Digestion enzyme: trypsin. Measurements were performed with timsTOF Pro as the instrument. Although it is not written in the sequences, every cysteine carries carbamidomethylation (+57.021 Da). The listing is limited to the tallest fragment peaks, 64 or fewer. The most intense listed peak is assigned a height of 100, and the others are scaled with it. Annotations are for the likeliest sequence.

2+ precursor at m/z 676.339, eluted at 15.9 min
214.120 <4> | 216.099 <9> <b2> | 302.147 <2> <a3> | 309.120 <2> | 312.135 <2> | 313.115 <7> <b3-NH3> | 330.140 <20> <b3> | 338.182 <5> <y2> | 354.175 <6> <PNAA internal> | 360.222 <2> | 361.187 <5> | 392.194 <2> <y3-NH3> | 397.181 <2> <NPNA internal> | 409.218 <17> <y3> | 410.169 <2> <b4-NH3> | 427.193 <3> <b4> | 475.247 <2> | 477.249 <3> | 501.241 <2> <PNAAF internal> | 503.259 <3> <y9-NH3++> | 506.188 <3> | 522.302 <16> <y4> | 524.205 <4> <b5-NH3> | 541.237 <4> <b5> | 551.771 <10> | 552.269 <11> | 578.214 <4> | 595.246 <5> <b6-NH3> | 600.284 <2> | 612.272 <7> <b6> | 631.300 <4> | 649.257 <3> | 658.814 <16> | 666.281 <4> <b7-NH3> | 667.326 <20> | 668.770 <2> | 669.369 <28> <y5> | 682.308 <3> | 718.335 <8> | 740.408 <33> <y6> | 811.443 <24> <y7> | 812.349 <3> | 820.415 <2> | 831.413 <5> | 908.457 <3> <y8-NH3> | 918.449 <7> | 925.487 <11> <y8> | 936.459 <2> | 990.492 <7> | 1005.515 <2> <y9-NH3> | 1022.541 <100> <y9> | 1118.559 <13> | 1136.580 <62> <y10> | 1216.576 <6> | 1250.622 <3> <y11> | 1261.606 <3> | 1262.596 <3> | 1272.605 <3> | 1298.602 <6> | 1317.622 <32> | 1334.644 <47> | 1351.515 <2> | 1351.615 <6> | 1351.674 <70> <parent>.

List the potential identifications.
TNNPNAAFLAYR - 99%

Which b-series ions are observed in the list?
b2, b3, b4, b5 and b6.

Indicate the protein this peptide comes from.
Uncharacterized protein (Amuc_1599, B2ULN2), residues 97 to 108.

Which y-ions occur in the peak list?
y2, y3, y4, y5, y6, y7, y8, y9, y10 and y11.